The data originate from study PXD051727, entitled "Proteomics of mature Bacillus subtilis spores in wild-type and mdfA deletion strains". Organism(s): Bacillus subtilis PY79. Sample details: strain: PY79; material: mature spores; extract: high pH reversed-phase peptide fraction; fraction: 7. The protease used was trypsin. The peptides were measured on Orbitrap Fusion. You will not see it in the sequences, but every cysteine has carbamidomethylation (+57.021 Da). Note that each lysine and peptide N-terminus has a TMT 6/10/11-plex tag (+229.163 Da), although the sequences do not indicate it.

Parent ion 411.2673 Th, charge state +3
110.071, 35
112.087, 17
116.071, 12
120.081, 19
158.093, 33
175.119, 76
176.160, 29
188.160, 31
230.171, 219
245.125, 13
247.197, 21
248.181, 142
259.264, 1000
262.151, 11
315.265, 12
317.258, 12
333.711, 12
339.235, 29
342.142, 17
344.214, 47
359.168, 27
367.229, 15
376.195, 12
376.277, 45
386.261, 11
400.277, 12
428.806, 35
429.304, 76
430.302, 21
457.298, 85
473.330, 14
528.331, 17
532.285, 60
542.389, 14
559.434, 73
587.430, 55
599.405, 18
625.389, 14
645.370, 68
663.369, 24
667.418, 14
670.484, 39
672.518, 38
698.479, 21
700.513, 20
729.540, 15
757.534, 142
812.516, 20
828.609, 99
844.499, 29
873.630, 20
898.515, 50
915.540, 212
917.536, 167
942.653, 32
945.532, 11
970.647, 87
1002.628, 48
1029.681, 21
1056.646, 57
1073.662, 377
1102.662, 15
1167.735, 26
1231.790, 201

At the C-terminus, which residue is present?
The residue is arginine (R).

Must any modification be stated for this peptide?
No modifications to list.

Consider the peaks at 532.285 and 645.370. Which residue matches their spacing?
Gap: 113.085 | Match: leucine or isoleucine (L/I) | Residue mass: 113.084

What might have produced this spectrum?
KIGVNSR (99%)

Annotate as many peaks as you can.
230.171: whole tag
1231.790: precursor
757.534: b3
970.647: b5
175.119: y1
559.434: a1
645.370: y6
532.285: y5
587.430: b1
672.518: a2
428.806: b4^2+
158.093: y1-NH3
942.653: a5
359.168: y3-NH3
700.513: b2
112.087: immonium R-NH3
729.540: a3
245.125: y2-NH3
376.195: y3
262.151: y2

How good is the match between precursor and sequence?
The calculated value is m/z 411.2677, and the resulting error is -1.1 ppm.